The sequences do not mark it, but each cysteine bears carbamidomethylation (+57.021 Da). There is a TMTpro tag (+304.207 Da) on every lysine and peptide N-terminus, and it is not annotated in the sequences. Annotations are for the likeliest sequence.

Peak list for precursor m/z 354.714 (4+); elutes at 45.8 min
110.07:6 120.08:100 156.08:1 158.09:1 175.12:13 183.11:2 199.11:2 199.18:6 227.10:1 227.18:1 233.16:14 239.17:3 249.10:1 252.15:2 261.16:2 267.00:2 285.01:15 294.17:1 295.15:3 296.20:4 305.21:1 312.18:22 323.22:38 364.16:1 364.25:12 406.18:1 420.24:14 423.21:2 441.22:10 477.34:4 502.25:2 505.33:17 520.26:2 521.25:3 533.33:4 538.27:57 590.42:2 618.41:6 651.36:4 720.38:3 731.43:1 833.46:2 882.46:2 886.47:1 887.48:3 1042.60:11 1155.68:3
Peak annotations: 120.08 = imm F; 538.27 = y4; 312.18 = y2; 175.12 = y1; 441.22 = y3; 199.18 = int. LL-CO; 110.07 = imm H; 651.36 = y5; 521.25 = y4-NH3; 295.15 = y2-NH3; 720.38 = y6-H2O; 423.21 = y3-H2O; 520.26 = y4-H2O; 833.46 = y7-H2O; 199.11 = int. PE-CO; 364.16 = int. PEH; 305.21 = cleaved tag; 294.17 = y2-H2O; 158.09 = y1-NH3; 227.10 = int. PE; 227.18 = int. LL
Top candidate: FLLSLPEHR
Reliability: high, 99%
Formula: C60[13C]7H107N15[15N]2O16
Bonds covered: 5 of 8
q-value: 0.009
Protein: 26S proteasome non-ATPase regulatory subunit 6 (Psmd6, Q6PCT9)
Position in protein: 24-32
Taxon: Rattus norvegicus

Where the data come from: The analysed material came from Rattus norvegicus. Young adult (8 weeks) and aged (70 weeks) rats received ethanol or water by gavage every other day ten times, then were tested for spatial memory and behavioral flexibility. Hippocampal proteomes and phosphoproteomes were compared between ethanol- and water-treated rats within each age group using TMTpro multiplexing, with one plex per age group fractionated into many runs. Sample details: material: hippocampus; time: young adult (8 weeks old at start); tmt mix: ethanol gavage and water gavage rats; fraction: 22. enzyme=trypsin. Acquisition instrument: Q Exactive HF.